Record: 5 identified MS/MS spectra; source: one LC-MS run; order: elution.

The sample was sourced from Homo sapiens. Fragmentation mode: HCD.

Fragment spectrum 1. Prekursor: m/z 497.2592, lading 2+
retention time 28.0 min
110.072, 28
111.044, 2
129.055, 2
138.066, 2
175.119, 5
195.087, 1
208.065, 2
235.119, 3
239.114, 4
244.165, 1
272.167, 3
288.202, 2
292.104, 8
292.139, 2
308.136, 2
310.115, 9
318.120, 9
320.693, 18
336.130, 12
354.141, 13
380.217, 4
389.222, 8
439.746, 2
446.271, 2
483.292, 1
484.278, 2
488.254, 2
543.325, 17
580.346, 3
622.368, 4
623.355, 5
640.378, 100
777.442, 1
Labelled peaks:
ion	m/z
y1 +R	175.119
y2 +L	288.202
y4 +AS	446.271
y5 +P	543.325
y5(2+)	272.167
y6 +P	640.378
y6(2+)	320.693
y7 +H	777.442
y7(2+)	389.222
y8(2+) +T	439.746
b3 +DTH	354.141
y6-H2O	622.368
y6-NH3	623.355
y7-H2O(2+)	380.217
b3-H2O	336.130
precursor-H2O(2+)	488.254
int HP	235.119
int TH	239.114
immonium H	110.072
First choice: DTHPPASLR
How sure: near certain

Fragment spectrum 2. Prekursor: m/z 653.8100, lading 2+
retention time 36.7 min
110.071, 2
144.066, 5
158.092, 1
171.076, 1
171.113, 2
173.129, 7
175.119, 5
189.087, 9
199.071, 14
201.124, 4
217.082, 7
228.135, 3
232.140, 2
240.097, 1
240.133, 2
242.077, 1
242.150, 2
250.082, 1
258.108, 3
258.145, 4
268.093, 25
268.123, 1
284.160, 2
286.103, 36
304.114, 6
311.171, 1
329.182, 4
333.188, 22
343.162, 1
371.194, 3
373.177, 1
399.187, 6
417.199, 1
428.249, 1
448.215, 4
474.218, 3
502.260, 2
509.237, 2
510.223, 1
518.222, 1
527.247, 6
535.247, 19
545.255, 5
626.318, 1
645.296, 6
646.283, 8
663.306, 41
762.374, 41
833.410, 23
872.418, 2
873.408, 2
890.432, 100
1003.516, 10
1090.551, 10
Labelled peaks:
ion	m/z
y1 +R	175.119
y2 +G	232.140
y3 +T	333.188
y4 +D	448.215
y5 +S	535.247
y6 +Q	663.306
y7 +V	762.374
y8 +A	833.410
y9 +G	890.432
y10 +L	1003.516
y10(2+)	502.260
y11 +S	1090.551
b2 +DT	217.082
b3 +S	304.114
b4 +L	417.199
b5 +G	474.218
b6 +A	545.255
y1-NH3	158.092
y5-NH3	518.222
y6-NH3	646.283
y7-NH3(2+)	373.177
y9-H2O	872.418
y9-NH3	873.408
b2-H2O	199.071
b3-H2O	286.103
b4-H2O	399.187
b6-H2O	527.247
b7-H2O	626.318
a2	189.087
precursor-NH3(2+)	645.296
int LG	171.113
int SL-CO	173.129
int SL	201.124
int VQ	228.135
int SLG-H2O	240.133
int LGA	242.150
int SLG	258.145
int SLGA	329.182
First choice: DTSLGAVQSDTGR
How sure: very likely

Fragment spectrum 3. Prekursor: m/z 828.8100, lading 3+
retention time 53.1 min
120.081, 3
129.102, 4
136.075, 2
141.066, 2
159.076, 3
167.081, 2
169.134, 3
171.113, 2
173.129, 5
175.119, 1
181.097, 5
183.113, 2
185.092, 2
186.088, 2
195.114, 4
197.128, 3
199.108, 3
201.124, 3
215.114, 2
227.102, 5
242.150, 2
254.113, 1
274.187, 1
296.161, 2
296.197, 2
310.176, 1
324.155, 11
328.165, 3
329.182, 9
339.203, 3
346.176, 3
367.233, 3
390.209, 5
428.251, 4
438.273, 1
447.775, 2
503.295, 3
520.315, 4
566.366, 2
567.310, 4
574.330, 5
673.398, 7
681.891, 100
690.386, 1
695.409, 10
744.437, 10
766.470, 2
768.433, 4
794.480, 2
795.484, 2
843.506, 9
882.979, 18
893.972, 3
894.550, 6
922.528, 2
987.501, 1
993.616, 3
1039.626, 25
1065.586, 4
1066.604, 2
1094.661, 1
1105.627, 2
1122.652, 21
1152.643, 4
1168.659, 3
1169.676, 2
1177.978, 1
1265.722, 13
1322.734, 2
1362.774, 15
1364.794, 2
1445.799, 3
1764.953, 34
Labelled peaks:
ion	m/z
y1 +R	175.119
y4 +GAS	390.209
y5 +L	503.295
y6 +A	574.330
y7 +V	673.398
y8 +A	744.437
y9 +V	843.506
y11 +PV	1039.626
y11(2+)	520.315
y12 +E	1168.659
y13 +P	1265.722
y14 +P	1362.774
y14(2+)	681.891
b2 +SL	201.124
b3 +Q	329.182
b4 +V	428.251
b8(2+)	447.775
b9 +V	993.616
b10 +E	1122.652
b13 +PPE	1445.799
b2-H2O	183.113
b10-NH3	1105.627
a2	173.129
a10	1094.661
int AS-H2O	141.066
int AS	159.076
int PV-CO	169.134
int VA	171.113
int PP	195.114
int PV	197.128
int EP-CO	199.108
int EP	227.102
int LQ	242.150
int PVV	296.197
int EPP	324.155
int PLQ	339.203
int PVVA	367.233
int PLQV	438.273
int PLQVE	567.310
First choice: SLQVKPLQVEPPEPVVAVALGASR
How sure: near certain

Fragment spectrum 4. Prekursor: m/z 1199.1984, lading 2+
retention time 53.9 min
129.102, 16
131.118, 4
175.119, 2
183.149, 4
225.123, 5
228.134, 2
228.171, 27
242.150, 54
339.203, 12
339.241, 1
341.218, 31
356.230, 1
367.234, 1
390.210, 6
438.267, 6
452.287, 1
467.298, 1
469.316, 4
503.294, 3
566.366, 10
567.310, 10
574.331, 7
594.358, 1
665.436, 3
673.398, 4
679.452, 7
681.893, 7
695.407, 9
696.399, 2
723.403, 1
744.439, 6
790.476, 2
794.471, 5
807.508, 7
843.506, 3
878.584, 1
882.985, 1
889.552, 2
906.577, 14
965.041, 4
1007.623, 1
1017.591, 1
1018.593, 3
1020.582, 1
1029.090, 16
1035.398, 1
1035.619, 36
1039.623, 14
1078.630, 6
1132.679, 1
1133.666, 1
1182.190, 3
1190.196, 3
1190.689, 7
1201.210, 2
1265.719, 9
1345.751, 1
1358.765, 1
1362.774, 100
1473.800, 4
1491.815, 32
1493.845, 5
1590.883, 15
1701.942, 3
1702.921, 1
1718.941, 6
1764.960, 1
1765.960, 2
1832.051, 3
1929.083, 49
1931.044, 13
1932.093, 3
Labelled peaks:
ion	m/z
y1 +R	175.119
y4 +GAS	390.210
y5 +L	503.294
y6 +A	574.331
y7 +V	673.398
y8 +A	744.439
y9 +V	843.506
y11 +PV	1039.623
y13 +PE	1265.719
y14 +P	1362.774
y14(2+)	681.893
y15 +E	1491.815
y16 +V	1590.883
y17 +Q	1718.941
y19 +PL	1929.083
y19(2+)	965.041
y20(2+) +K	1029.090
y21(2+) +V	1078.630
b2 +LQ	242.150
b3 +V	341.218
b4 +K	469.316
b5 +P	566.366
b6 +L	679.452
b7 +Q	807.508
b8 +V	906.577
b9 +E	1035.619
b10 +P	1132.679
b12 +PE	1358.765
y14-NH3	1345.751
y15-H2O	1473.800
y20-NH3(2+)	1020.582
b2-NH3	225.123
b4-NH3	452.287
b7-NH3	790.476
b8-NH3	889.552
b9-NH3	1018.593
a8	878.584
a9	1007.623
precursor-H2O(2+)	1190.196
precursor-NH3(2+)	1190.689
int QV	228.134
int VK	228.171
int PLQ	339.203
int KPL	339.241
int QVK	356.230
int PVVA	367.234
int KPLQ	467.298
int PLQVE	567.310
First choice: LQVKPLQVEPPEPVVAVALGASR
How sure: near certain

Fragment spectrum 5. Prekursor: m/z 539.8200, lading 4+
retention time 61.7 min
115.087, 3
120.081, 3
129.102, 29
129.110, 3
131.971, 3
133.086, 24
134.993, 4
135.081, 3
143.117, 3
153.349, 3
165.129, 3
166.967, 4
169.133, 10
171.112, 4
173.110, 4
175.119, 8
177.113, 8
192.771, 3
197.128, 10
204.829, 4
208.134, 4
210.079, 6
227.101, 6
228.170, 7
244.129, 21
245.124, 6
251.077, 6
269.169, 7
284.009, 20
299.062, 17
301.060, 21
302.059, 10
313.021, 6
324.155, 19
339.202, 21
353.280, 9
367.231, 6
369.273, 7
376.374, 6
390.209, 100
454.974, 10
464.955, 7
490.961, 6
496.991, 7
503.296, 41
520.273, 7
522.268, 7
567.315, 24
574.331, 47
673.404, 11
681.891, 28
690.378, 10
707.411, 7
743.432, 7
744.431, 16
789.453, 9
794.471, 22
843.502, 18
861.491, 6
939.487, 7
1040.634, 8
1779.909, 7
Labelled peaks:
ion	m/z
y1 +R	175.119
y4 +GAS	390.209
y5 +L	503.296
y6 +A	574.331
y7 +V	673.404
y8 +A	744.431
y9 +V	843.502
y14(2+)	681.891
b2 +VK	228.170
b7	794.471
y2-NH3	245.124
int VA-CO	143.117
int PV-CO	169.133
int VA	171.112
int PV	197.128
int EP	227.101
int EPP	324.155
int PLQ	339.202
int PVVA	367.231
int PPEPV	520.273
int PLQVE	567.315
First choice: VKPLQVEPPEPVVAVALGASR
How sure: very likely